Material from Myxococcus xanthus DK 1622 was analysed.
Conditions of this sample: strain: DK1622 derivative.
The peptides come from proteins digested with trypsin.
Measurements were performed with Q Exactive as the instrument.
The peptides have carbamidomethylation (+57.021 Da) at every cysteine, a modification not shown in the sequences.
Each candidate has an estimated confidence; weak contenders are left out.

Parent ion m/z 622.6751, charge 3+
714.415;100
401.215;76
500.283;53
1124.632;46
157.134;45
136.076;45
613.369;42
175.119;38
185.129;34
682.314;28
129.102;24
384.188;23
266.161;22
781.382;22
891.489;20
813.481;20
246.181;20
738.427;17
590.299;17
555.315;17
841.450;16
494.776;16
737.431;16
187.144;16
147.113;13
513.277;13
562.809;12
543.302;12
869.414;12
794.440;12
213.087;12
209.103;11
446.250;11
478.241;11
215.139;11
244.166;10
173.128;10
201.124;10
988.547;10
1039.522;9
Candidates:
- LAYEHKPDVVTLVPER - tentative
- IAYEHKPDVVTLVPER - tentative
Interpreted peaks (best match):
m/z 136.08: immonium Y
m/z 157.13: a2+
m/z 173.13: internal VT-CO
m/z 175.12: y1+
m/z 185.13: b2+
m/z 187.14: internal TL-CO
m/z 201.12: internal VT
m/z 213.09: internal PD
m/z 215.14: internal TL
m/z 266.16: internal HK
m/z 384.19: y3-NH3+
m/z 401.22: y3+
m/z 478.24: internal HKPD
m/z 500.28: y4+
m/z 613.37: y5+
m/z 714.42: y6+
m/z 813.48: y7+
m/z 841.45: y14++
m/z 1124.63: y10+